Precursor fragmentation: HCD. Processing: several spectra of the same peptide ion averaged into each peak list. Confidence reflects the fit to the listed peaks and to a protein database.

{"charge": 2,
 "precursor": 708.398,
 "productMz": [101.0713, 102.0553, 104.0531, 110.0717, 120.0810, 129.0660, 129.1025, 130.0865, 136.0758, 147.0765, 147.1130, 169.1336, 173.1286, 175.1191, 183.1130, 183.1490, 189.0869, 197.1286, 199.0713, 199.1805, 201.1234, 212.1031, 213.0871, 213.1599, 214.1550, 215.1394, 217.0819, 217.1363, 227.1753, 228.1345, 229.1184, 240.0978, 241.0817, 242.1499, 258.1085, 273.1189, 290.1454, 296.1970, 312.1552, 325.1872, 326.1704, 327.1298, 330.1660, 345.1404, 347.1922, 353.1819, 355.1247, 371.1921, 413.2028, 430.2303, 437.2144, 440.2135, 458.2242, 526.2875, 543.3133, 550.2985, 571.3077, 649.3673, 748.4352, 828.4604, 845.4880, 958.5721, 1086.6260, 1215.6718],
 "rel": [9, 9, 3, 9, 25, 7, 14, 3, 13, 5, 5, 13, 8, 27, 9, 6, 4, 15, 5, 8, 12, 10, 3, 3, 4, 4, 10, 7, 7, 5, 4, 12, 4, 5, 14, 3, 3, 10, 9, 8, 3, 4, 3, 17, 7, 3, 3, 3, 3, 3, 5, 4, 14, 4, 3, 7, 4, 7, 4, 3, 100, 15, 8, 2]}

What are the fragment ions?
- y1, 175.1191
- y2, 290.1454
- y3, 437.2144
- y4, 550.2985
- y5, 649.3673
- y6, 748.4352
- y7, 845.4880
- y8, 958.5721
- y9, 1086.6260
- y10, 1215.6718
- b2, 201.1234
- b3, 330.1660
- b4, 458.2242
- b5, 571.3077
- y2-NH3, 273.1189
- y7-NH3, 828.4604
- b2-H2O, 183.1130
- b3-H2O, 312.1552
- b4-H2O, 440.2135
- a2, 173.1286
- a4, 430.2303
- a5, 543.3133
- int(PV-CO), 169.1336
- int(SE-CO), 189.0869
- int(PV), 197.1286
- int(SE-H2O), 199.0713
- int(VL), 213.1599
- int(QL-CO), 214.1550
- int(SE), 217.0819
- int(EQ-H2O), 240.0978
- int(QL), 242.1499
- int(EQ), 258.1085
- int(PVV), 296.1970
- int(SEQ-H2O), 327.1298
- int(SEQ), 345.1404
- int(EQL-H2O), 353.1819
- int(EQL), 371.1921
- Q immonium, 101.0713
- E immonium, 102.0553
- F immonium, 120.0810

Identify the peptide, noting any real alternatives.
1) LSEQLPVVLFDR 0.99

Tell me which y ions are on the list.
y1, y2, y3, y4, y5, y6, y7, y8, y9 and y10.